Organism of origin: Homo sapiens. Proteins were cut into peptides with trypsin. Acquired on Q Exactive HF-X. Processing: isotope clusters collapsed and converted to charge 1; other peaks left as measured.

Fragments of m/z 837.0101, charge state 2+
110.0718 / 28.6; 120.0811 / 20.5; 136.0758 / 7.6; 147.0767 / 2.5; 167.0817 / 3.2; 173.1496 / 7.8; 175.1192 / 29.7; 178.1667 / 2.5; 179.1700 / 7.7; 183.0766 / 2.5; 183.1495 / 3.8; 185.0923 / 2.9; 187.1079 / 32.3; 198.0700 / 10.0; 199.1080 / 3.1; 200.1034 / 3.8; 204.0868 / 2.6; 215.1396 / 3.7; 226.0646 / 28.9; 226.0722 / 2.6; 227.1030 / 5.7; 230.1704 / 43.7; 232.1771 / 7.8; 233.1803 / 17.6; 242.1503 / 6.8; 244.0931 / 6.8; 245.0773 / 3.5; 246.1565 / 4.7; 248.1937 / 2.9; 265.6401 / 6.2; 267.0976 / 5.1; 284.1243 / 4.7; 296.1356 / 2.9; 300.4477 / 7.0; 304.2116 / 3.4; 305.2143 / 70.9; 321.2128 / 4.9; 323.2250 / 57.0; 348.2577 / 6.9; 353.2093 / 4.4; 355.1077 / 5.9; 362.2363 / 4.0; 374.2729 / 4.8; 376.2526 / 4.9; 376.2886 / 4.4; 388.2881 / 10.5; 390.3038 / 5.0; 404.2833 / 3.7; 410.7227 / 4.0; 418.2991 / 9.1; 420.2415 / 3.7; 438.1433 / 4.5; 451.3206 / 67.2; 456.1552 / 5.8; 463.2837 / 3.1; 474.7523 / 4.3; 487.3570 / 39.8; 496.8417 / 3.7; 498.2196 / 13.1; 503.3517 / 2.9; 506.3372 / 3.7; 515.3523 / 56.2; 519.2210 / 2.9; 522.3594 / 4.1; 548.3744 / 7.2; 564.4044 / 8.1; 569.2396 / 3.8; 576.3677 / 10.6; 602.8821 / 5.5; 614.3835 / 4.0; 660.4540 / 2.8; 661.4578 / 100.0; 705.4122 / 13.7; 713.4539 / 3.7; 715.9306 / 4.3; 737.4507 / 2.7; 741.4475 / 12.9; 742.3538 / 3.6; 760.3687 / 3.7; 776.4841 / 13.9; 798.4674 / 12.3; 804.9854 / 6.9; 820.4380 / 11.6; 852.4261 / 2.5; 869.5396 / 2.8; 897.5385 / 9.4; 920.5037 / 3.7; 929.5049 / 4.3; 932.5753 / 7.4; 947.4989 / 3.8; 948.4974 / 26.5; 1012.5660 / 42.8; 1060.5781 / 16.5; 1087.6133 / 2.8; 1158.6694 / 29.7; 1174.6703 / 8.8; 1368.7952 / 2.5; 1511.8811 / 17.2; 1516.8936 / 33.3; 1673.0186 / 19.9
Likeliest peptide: [TMTpro]-PLPEGVDPLK[TMTpro]
Est. probability: 0.99
Monoisotopic mass: 1672.0057 Da
Intensity explained: 43%
Protein match: Supervillin (SVIL, O95425)
Organism: Homo sapiens
Peaks accounted for:
mz,ion
451.3206,y1
564.4044,y2
661.4578,y3
776.4841,y4
932.5753,y6
1158.6694,y8
515.3523,b2
741.4475,b4
798.4674,b5
897.5385,b6
1012.5660,b7
374.2729,a1
487.3570,a2
713.4539,a4
869.5396,a6
1673.0186,prec
284.1243,PEG internal
498.2196,PEGVD internal
305.2143,tag ion